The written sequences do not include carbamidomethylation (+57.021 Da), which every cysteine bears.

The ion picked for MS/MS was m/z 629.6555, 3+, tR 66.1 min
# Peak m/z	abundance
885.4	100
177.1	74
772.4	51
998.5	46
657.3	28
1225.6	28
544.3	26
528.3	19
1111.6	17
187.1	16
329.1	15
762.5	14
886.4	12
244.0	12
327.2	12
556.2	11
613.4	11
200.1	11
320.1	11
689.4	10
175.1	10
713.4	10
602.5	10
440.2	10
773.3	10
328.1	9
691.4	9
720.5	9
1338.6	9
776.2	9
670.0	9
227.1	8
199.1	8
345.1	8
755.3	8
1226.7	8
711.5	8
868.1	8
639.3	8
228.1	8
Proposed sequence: K(+8.01)FDLNSPWEAFPVYR(+10.01)
How sure: 0.60
Neutral mass: 1885.945 Da
Annotated peaks: 544.3 -> y4; 691.4 -> y5; 762.5 -> y6; 200.1 -> b3(2+); 713.4 -> b6

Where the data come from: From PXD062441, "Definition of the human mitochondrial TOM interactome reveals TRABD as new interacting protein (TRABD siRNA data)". This one is from Homo sapiens. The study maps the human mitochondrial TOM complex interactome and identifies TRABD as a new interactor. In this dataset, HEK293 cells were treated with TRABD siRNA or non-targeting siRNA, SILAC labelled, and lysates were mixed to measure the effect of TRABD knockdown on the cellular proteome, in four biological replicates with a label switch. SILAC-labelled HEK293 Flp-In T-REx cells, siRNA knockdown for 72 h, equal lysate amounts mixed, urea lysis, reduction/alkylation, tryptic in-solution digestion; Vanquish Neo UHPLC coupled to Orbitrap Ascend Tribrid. Sample details: strain: HEK293 Flp-In T-REx; material: whole cell lysate; medium: SILAC DMEM high glucose with 10% dialyzed FBS; time: 72 h after siRNA transfection; silac mix: TRABD siRNA versus non-targeting siRNA. Digestion: trypsin. Mass spectrometer: Orbitrap Ascend. Fragmentation method: HCD. Fragment tolerance: 0.5 m/z.